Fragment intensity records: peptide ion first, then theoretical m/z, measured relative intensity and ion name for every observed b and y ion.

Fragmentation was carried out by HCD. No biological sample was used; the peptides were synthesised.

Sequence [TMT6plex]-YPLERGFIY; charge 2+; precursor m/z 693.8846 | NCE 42
182.081	11	y1
295.165	7	y2
393.234	100	b1
444.761	14	b5^2
473.271	7	b6^2
490.286	9	b2
546.806	9	b7^2
603.370	35	b3
655.356	47	y5
732.413	26	b4
784.399	5	y6
897.483	5	y7
994.536	58	y8
1092.604	2	b7

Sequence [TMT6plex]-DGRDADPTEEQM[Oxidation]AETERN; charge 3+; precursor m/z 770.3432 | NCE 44
279.664	7	b3^2
289.162	10	y2
337.177	33	b4^2
345.197	10	b1
372.696	8	b5^2
402.219	3	b2
418.204	5	y3
430.209	100	b6^2
478.735	2	b7^2
519.252	9	y4
529.259	2	b8^2
593.781	7	b9^2
648.295	4	y5
658.302	7	b10^2
673.347	2	b4
719.332	7	y6
722.331	5	b11^2
744.384	2	b5
859.411	9	b6

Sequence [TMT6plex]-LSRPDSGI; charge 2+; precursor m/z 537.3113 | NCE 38
132.102	7	y1
189.123	9	y2
276.155	3	y3
343.254	8	b1
399.737	100	b5^2
430.286	4	b2
443.253	6	b6^2
471.764	8	b7^2
488.235	8	y5
586.387	2	b3
644.336	4	y6
731.368	8	y7

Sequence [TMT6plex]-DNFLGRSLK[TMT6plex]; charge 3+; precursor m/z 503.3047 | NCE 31
245.184	4	y2^2
288.700	3	y3^2
345.197	64	b1
366.750	6	y4^2
376.276	92	y1
395.261	10	y5^2
451.803	10	y6^2
459.240	51	b2
466.761	77	b6^2
489.360	41	y2
510.277	15	b7^2
525.337	12	y7^2
566.819	10	b8^2
582.359	100	y8^2
606.308	90	b3
719.393	29	b4
776.414	15	b5
789.514	1	y5

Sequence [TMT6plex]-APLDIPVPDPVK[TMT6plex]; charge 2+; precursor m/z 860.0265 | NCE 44
301.207	49	b1
376.276	42	y1
398.260	6	b2
475.344	6	y2
511.344	5	b3
572.397	100	y3
626.371	81	b4
687.424	2	y4
739.455	10	b5
784.477	17	y5
836.508	4	b6
935.576	3	b7
980.598	4	y7
1147.656	1	b9

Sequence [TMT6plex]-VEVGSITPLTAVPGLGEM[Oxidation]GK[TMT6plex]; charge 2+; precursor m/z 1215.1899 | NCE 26
329.239	8	b1
376.276	2	y1
433.297	4	y2
458.281	10	b2
557.350	17	b3
580.333	7	y3
614.371	6	b4
701.403	10	b5
757.926	1	y13^2
766.397	10	y5
814.487	37	b6
915.535	61	b7
936.502	2	y7
1033.555	100	y8
1125.672	8	b9
1132.623	11	y9
1203.661	7	y10
1226.719	7	b10
1297.756	10	b11
1304.708	5	y11
1396.825	43	b12
1514.845	15	y13
1615.893	6	y14
1663.983	2	b15

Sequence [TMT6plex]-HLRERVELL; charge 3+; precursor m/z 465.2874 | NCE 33
132.102	100	y1
184.118	5	b1^2
245.186	29	y2
318.711	29	b3^2
367.229	33	b1
383.232	19	b4^2
457.775	10	y7^2
461.283	24	b5^2
480.313	5	b2
514.317	14	y8^2
575.338	43	b7^2
629.398	14	y5
631.880	10	b8^2
758.441	24	y6

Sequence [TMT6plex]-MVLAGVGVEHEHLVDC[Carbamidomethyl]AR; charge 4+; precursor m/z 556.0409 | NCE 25
175.119	3	y1
246.156	1	y2
406.187	6	y3
455.551	2	y11^3
460.279	22	b2
474.558	16	y12^3
496.933	3	b12^3
507.581	6	y13^3
521.214	7	y4
526.588	10	y14^3
534.627	2	b13^3
550.267	9	y15^3
567.650	3	b14^3
568.767	8	y9^2
573.363	31	b3
620.282	8	y5
633.288	14	y10^2
644.400	16	b4
682.822	12	y11^2
701.422	55	b5
711.333	100	y12^2
733.366	4	y6
744.895	6	b12^2
760.867	11	y13^2
789.378	32	y14^2
800.490	6	b6
824.897	13	y15^2
857.512	6	b7
870.425	4	y7
956.580	6	b8
999.468	3	y8

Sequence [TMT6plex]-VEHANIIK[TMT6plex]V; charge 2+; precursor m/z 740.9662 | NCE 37
329.239	63	b1
333.692	2	b4^2
390.714	16	b5^2
447.256	6	b6^2
458.281	100	b2
475.344	70	y2
512.329	6	y7^2
576.851	2	y8^2
588.428	58	y3
595.340	54	b3
666.377	40	b4
682.427	55	b8^2
701.512	23	y4
780.420	62	b5
815.555	47	y5
886.592	48	y6
893.504	52	b6
1006.588	35	b7
1023.651	34	y7
1152.694	29	y8

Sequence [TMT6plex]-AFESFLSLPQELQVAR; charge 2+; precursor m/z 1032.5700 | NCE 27
175.119	19	y1
246.156	8	y2
301.207	38	b1
345.224	7	y3
448.276	27	b2
473.283	8	y4
577.318	57	b3
586.367	25	y5
664.350	24	b4
715.410	2	y6
811.419	30	b5
843.468	4	y7
924.503	44	b6
940.521	100	y8
1011.535	39	b7
1053.605	20	y9
1124.619	46	b8
1140.637	33	y10
1253.721	16	y11
1400.790	6	y12
1478.773	4	b11
1487.822	12	y13
1616.864	4	y14
1763.933	3	y15

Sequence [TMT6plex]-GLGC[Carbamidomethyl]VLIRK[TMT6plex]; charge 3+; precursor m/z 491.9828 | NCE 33
266.692	4	y2^2
287.192	15	b1
323.234	12	y3^2
376.276	98	y1
379.776	4	y4^2
400.276	15	b2
429.310	8	y5^2
457.297	25	b3
537.836	33	y7^2
549.836	38	b8^2
594.378	23	y8^2
617.328	98	b4
716.396	100	b5
829.480	42	b6

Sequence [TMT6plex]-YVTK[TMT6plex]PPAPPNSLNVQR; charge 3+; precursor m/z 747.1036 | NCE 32
175.119	10	y1
303.178	2	y2
393.234	11	b1
475.807	56	b4^2
492.302	8	b2
512.780	28	y9^2
516.289	2	y4
524.334	10	b5^2
572.860	1	b6^2
593.350	5	b3
608.379	100	b7^2
629.373	1	y5
645.352	16	y12^2
656.905	3	b8^2
716.405	3	y6
762.453	4	b10^2
805.969	5	b11^2
823.981	4	y13^2
830.448	2	y7
862.511	4	b12^2
874.504	7	y14^2
919.532	8	b13^2
924.039	9	y15^2
927.501	14	y8
950.608	11	b4
969.067	4	b14^2
1024.553	63	y9
1033.096	5	b15^2
1095.591	4	y10
1192.643	10	y11
1215.750	7	b7
1289.696	35	y12